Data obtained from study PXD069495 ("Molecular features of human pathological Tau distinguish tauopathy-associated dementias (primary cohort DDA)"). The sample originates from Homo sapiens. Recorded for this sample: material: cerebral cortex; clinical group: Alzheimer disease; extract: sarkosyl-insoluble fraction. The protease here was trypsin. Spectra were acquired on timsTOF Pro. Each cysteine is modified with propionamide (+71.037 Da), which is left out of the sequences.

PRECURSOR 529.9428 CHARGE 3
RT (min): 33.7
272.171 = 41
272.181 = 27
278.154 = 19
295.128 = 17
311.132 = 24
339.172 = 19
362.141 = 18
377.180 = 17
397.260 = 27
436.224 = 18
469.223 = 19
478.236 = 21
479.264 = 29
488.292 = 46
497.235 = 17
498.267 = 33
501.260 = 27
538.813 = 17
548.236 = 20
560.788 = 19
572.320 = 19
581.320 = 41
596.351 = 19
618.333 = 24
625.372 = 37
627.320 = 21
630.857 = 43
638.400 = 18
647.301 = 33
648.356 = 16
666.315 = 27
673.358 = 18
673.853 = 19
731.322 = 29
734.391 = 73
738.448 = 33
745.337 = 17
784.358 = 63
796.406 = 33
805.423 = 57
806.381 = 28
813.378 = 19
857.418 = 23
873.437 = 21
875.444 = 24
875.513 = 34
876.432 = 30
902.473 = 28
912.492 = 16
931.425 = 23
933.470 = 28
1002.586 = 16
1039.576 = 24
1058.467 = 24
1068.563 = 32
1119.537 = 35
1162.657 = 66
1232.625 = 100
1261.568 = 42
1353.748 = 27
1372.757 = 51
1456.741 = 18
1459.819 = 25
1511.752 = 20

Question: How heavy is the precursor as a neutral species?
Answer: 1586.807 Da, i.e. (m/z − 1.00728) × 3.

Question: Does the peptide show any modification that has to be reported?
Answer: Nope.

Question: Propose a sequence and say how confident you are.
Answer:
1) NQLLADHGHNPLMK (99%)

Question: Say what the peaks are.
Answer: y_2 (278.154), y_4 (488.292), y_8 (933.470), y_10 (1119.537), y_11 (1232.625), y_12(2+) (673.358), y_13-17 (1456.741)

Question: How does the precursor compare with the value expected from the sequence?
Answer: The m/z calculates to 529.9402, so the error is +4.9 ppm.